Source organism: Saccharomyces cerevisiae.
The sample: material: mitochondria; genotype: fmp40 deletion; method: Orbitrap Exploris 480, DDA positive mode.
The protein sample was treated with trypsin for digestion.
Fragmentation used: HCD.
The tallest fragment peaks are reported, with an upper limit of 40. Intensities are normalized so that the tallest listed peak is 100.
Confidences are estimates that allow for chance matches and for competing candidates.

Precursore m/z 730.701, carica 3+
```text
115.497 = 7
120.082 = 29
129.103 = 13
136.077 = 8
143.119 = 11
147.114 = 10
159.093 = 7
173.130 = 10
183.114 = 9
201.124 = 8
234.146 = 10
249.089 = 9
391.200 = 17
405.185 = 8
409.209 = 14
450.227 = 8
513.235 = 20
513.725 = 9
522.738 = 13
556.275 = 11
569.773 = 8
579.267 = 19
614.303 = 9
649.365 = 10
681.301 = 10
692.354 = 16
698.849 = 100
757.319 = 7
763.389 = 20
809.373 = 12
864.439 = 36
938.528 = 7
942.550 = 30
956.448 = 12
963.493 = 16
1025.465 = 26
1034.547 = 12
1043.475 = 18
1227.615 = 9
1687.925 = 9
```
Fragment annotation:
  147.114 y1 +K
  234.146 y2 +S
  450.227 y4 +SE
  579.267 y5 +E
  692.354 y6 +L
  763.389 y7 +A
  864.439 y8 +T
  963.493 y9 +V
  1034.547 y10 +A
  681.301 b6
  809.373 b7 +Q
  405.185 b7++
  956.448 b8 +F
  1043.475 b9 +S
  1227.615 b11 +IA
  614.303 b11++
  129.103 y1-H2O
  1025.465 b9-H2O
  513.235 b9-H2O++
  513.725 b9-NH3++
  569.773 b10-H2O++
  201.124 a2
  120.082 immonium F
Best match: DLHPM[Oxidation]AQFSIAVTALESESK
Certainty: 99%
Runners-up: none found
Formula: C95H152N24O33S
Cleavages seen: 13 of 19
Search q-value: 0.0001
Measured neutral mass: 2189.081 Da
Order not fixed by the main ion series: D1-A6, S17-E18